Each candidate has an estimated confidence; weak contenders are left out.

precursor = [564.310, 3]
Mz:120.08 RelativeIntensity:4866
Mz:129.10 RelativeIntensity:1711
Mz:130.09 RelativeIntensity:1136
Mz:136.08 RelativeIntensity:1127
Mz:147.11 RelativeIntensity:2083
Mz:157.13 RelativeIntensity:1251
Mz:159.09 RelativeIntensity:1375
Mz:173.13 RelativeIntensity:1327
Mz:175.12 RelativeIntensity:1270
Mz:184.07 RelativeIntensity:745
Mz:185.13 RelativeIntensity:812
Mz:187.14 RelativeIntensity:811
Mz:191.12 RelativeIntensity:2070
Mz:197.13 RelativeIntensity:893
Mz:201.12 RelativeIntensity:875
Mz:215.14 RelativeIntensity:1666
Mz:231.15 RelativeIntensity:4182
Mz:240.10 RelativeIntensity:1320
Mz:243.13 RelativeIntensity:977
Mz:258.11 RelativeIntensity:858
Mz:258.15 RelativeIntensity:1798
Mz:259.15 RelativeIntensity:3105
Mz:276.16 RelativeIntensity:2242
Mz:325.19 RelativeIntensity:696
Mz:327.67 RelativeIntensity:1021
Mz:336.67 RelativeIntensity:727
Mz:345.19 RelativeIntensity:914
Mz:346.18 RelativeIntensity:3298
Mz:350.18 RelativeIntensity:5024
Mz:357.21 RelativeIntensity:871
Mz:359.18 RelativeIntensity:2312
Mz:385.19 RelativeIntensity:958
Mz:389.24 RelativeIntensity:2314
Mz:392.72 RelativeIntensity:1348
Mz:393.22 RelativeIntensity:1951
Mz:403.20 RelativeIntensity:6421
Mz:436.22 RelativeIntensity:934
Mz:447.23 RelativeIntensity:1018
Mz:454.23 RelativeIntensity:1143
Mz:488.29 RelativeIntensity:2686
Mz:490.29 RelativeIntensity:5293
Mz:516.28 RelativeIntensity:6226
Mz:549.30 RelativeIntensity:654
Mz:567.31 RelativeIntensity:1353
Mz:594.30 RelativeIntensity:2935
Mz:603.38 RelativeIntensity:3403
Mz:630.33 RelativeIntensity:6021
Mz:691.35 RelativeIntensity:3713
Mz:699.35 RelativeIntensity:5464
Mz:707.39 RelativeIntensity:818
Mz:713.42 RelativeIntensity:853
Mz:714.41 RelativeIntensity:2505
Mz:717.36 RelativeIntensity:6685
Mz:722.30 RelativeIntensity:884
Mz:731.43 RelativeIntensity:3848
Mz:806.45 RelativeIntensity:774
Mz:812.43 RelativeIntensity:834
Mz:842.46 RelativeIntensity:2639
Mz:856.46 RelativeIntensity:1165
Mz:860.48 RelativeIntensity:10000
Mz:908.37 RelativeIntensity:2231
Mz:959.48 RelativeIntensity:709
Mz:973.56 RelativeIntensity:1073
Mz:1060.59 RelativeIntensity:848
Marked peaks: y1 (147.11) | y2 (276.16) | y3 (389.24) | y4 (490.29) | y5 (603.38) | y6 (731.43) | y7 (860.48) | y8 (973.56) | y9 (1060.59) | y1-H2O (129.10) | y1-NH3 (130.09) | y2-H2O (258.15) | y6-H2O (713.42) | y6-NH3 (714.41) | y6-H2O++ (357.21) | y7-H2O (842.46) | F immonium (120.08)
Putative IDs:
1) (+42.01)-AFSGLLSLEQLTLEK (90%)
Modified residues: acetylation on the N-terminus | Chemical formula: C77H127N17O25 | Theoretical neutral mass: 1689.9189 Da | Share of listed intensity explained: 33% | Bond coverage: 9 of 14 | Protein match: Leucine-rich repeat and immunoglobulin-like domain-containing nogo receptor-interacting protein 2 (LINGO2, Q7L985) | Species: Homo sapiens

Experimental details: Source species: Homo sapiens. Enzymatic digestion was performed using trypsin. The fragmentation method was HCD.